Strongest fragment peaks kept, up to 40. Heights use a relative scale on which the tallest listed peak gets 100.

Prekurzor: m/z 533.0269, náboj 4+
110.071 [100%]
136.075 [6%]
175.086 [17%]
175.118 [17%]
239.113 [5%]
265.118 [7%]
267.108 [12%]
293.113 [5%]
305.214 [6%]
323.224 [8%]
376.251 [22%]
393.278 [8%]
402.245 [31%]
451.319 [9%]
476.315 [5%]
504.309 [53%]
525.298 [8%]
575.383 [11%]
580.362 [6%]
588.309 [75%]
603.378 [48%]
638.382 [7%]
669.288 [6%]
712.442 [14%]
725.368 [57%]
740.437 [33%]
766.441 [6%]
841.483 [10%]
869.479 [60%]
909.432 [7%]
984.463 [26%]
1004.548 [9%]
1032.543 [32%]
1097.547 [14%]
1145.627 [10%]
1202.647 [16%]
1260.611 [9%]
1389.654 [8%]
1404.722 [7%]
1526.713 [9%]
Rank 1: (tmtpro)-AQVHEYLGW(ox)HADNIR (0.90)
Mods: a TMTpro tag on the N-terminus and oxidation on W9
Elemental formula: C89[13C]7H142N26[15N]2O27
Theoretical neutral mass: 2128.0775 Da
Matched intensity: 91%
Bonds covered: 12 of 14
Protein: Glutathione S-transferase theta-2 (Gstt2, Q61133)
Organism: Mus musculus
Residues the ladder does not order: A11-D12, N13-I14
Peaks accounted for: Imm-H 110.071, Imm-Y 136.075, y1+ 175.118, internal-HE-CO 239.113, internal-EY-CO 265.118, internal-HE 267.108, internal-EY 293.113, intact tag 305.214, b1+ 376.251, y3+ 402.245, a2+ 476.315, b2+ 504.309, a3+ 575.383, y5+ 588.309, b3+ 603.378, a4+ 712.442, y6+ 725.368, b4+ 740.437, a5+ 841.483, b5+ 869.479, y7-H2O+ 909.432, y8+ 984.463, a6+ 1004.548, b6+ 1032.543, y9+ 1097.547, b7+ 1145.627, b8+ 1202.647, y10+ 1260.611, y11+ 1389.654, b9+ 1404.722, y12+ 1526.713

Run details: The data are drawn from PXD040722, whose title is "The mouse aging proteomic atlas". The sample is from Mus musculus. Conditions of this sample: strain: C57BL/6J; genotype: wild type; mixed in run: ages 6, 15, 24 and 30 months. Protease: trypsin. Analysis was carried out on Orbitrap Fusion Lumos.